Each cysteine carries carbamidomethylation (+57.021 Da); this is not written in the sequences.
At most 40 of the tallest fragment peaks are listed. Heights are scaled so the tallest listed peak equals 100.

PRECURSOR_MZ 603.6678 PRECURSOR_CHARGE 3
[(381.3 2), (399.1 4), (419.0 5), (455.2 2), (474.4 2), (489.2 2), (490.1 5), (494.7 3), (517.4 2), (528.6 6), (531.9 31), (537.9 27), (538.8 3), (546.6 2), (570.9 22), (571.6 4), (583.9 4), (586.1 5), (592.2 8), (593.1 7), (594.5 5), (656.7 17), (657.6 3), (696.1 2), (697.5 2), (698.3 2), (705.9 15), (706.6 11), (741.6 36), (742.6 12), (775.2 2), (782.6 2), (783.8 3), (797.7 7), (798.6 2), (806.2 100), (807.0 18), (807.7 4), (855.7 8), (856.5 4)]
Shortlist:
  VVEAVKQFFGREPFR (confident)
Monoisotopic mass: 1807.9733 Da
Precursor mass error: +4.5 ppm
Explained intensity: 58%
Backbone bonds with an ion: 7 of 14
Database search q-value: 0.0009
Measured neutral mass: 1807.982 Da
Order not shown by the fragments: Q7-E12, P13-R15
Peak assignments: [(806.2, "y13^2"), (741.6, "y12^2"), (537.9, "y13^3"), (570.9, "y14^3"), (656.7, "y10^2"), (705.9, "y11^2"), (592.2, "y9^2"), (399.1, "b4"), (696.1, "b12^2")]

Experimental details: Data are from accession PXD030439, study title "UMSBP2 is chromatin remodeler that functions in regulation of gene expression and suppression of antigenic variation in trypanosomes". This one is from Trypanosoma brucei. The sample: material: cell lysate; treatment: affinity pull-down with TbUMSBP2 bait; extract: high-salt eluate, SDS-PAGE gel band, tryptic digest. The protease used was trypsin. The fragmentation method was CID, and the measurements were made on LTQ Orbitrap. Low-resolution MS/MS; allow 0.5 m/z on fragment masses.